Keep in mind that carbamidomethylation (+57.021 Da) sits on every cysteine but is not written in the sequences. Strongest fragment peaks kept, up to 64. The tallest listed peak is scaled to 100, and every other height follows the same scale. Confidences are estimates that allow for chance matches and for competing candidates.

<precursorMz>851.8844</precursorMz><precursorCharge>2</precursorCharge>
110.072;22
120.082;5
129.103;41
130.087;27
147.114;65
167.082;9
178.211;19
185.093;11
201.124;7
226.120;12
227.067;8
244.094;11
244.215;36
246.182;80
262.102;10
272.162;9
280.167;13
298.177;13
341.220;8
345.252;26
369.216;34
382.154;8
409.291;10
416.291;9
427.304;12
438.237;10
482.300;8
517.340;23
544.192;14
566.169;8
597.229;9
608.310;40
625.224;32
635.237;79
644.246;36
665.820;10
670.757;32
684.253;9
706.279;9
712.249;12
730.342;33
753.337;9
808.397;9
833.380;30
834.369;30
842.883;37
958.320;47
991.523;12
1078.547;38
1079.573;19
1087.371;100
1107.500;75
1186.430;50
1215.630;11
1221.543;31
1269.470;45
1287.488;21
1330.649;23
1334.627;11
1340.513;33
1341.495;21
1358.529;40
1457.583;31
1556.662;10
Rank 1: [+42.0106]-SDQDHSMDEVTAVVK 99%
Formula: C69H111N19O29S; Monoisotopic mass: 1701.7516 Da; Error: +1.6 ppm; Matched intensity: 69%; Bond coverage: 11 of 14; Protein: Transcription factor Sp1 (Sp1, O89090); Position in protein: 2-16; Precursor neutral mass: 1701.754 Da
Fragment assignments:
- 110.072: immonium H
- 129.103: y1-H2O
- 130.087: y1-NH3
- 147.114: y1
- 201.124: int VT
- 227.067: b2-H2O
- 244.094: int DQ
- 246.182: y2
- 272.162: int VTA
- 345.252: y3
- 416.291: y4
- 517.340: y5
- 544.192: b9(2+)
- 597.229: a5
- 608.310: y11(2+)
- 625.224: b5
- 635.237: b11-H2O(2+)
- 644.246: b11(2+)
- 665.820: y12(2+)
- 670.757: b12-H2O(2+)
- 712.249: b6
- 842.883: precursor-H2O(2+)
- 958.320: b8
- 991.523: y9
- 1078.547: y10
- 1087.371: b9
- 1186.430: b10
- 1215.630: y11
- 1269.470: b11-H2O
- 1287.488: b11
- 1330.649: y12
- 1340.513: b12-H2O
- 1341.495: b12-NH3
- 1358.529: b12
- 1457.583: b13
- 1556.662: b14

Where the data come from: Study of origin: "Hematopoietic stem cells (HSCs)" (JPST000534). The material is from Mus musculus. Experimental condition: material: hematopoietic stem cells. Proteins were proteolysed with trypsin. MS instrument: Orbitrap Fusion Lumos.